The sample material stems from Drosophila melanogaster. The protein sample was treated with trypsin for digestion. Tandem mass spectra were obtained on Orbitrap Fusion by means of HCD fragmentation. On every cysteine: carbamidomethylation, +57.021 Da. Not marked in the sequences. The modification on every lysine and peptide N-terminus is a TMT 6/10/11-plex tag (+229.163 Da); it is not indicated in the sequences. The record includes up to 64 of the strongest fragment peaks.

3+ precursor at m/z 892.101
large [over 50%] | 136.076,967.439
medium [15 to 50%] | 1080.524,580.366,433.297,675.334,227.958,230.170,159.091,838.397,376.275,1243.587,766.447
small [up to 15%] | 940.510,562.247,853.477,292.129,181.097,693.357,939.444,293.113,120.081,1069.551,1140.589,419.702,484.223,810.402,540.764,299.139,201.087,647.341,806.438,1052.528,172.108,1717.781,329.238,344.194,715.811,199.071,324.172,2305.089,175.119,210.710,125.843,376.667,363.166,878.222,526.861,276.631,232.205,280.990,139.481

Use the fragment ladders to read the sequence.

Precursor at m/z 892.101 and 3+, hence neutral mass 2673.281 Da.

y ladder from the C-terminus, baseline water + proton = 19.018:
y1 376.275: +357.257 = K(+229.16)
y2 433.297: +57.022 = G
y3 580.366: +147.069 = F
y4 766.447: +186.081 = W
y5 853.477: +87.030 = S
y6 940.510: +87.033 = S
y7 1069.551: +129.041 = E
y8 1140.589: +71.038 = A
The gap from the last y ion to the whole peptide (MH+) is 1533.70, which corresponds to an unresolved gap

b-ion series, N-terminus onward, starting at 1.007 (a proton):
b(n) 562.247: +561.240 = an unresolved gap
b(n) 675.334: +113.087 = L/I
b(n) 838.397: +163.063 = Y
b(n) 967.439: +129.042 = E
b(n) 1080.524: +113.085 = L/I
b(n) 1243.587: +163.063 = Y

From b 1243.587, y 1140.589 and the neutral mass: 291.12 = a gap that may be Q + Y (this step gives no order)

Reading, N- to C-terminus: [gap 561.240]LYELY[gap 291.12]AESSWFGK (unresolved stretches are given as masses). Read L as L or I.

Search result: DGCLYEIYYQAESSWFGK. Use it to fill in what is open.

561.240: [TMT6plex]-DGC[Carbamidomethyl], 561.242 by calculation
291.12: YQ, 291.122 by calculation
Peptide mass: 2673.283 Da (calculated).

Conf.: very high, 99%
Matched peaks: 376.275 -> y1; 433.297 -> y2; 580.366 -> y3; 766.447 -> y4; 853.477 -> y5; 940.510 -> y6; 1069.551 -> y7; 1140.589 -> y8; 562.247 -> b3; 675.334 -> b4; 838.397 -> b5; 967.439 -> b6; 1080.524 -> b7; 1243.587 -> b8; 1052.528 -> y7-17; 647.341 -> a4; 810.402 -> a5; 939.444 -> a6; 201.087 -> internal AE; 292.129 -> internal YQ; 293.113 -> internal YE; 363.166 -> internal YQA; 120.081 -> Imm-F; 136.076 -> Imm-Y; 159.091 -> Imm-W; 230.170 -> cleaved tag